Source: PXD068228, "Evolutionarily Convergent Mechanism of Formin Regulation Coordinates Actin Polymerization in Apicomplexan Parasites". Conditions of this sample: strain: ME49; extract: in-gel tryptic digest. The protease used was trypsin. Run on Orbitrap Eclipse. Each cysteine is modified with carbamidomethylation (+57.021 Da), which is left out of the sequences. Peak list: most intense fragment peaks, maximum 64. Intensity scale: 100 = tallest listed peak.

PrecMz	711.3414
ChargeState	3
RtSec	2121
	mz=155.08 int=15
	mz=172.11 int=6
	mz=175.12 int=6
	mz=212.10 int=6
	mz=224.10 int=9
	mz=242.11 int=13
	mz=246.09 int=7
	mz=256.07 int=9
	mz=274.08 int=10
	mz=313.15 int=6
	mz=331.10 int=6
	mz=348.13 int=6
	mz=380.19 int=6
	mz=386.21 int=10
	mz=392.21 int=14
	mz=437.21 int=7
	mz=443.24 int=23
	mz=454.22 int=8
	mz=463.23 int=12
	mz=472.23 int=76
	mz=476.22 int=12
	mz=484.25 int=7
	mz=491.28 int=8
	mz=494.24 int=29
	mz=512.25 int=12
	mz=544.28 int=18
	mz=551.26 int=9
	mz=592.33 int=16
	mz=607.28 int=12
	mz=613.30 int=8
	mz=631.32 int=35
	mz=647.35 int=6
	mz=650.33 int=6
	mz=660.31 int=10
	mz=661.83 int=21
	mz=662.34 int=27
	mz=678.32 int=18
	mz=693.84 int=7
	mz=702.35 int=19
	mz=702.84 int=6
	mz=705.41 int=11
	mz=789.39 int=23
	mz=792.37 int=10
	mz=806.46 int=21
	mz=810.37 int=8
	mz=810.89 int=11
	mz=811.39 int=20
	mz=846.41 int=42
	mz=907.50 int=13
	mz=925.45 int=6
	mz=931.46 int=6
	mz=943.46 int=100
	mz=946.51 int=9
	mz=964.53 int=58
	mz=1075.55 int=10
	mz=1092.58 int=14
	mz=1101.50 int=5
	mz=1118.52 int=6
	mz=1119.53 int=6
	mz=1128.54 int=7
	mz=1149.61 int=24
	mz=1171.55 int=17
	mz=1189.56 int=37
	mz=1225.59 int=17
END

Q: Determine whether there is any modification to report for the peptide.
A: No modification to report.

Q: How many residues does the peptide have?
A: Number of residues: 27.

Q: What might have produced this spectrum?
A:
* GGSGPGVGPSGPPGGAPGSASTGPGGR [0.99]

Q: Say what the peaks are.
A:
y1: 175.12
y4: 386.21
y5: 443.24
y6: 544.28
y7: 631.32
y8: 702.35
y9: 789.39
y10: 846.41
y11: 943.46
y11++: 472.23
y14: 1128.54
y15: 1225.59
y15++: 613.30
y16++: 661.83
y20++: 810.89
b7: 512.25
b11: 810.37
b15: 1118.52
b16: 1189.56
y11-H2O: 925.45
y11-H2O++: 463.23
b7-H2O: 494.24
b8-H2O: 551.26
b11-H2O: 792.37
b16-H2O: 1171.55
a7: 484.25
int(GP): 155.08
int(GPG): 212.10
int(SGP-H2O): 224.10
int(SGP): 242.11
int(APGS): 313.15
int(PPGGA): 380.19
int(PGGAPG): 437.21
y20++ isotope: 811.39
b15 isotope: 1119.53

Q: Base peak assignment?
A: m/z 943.46 is labelled y11, which refers to the last 11 residues (PGSASTGPGGR), charge 1+.

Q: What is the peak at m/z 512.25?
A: m/z 512.25 = b7; the first 7 residues (GGSGPGV), charge 1+.

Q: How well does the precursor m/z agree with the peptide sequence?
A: Error -0.9 ppm vs. calculated m/z 711.3420.

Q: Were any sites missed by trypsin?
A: None.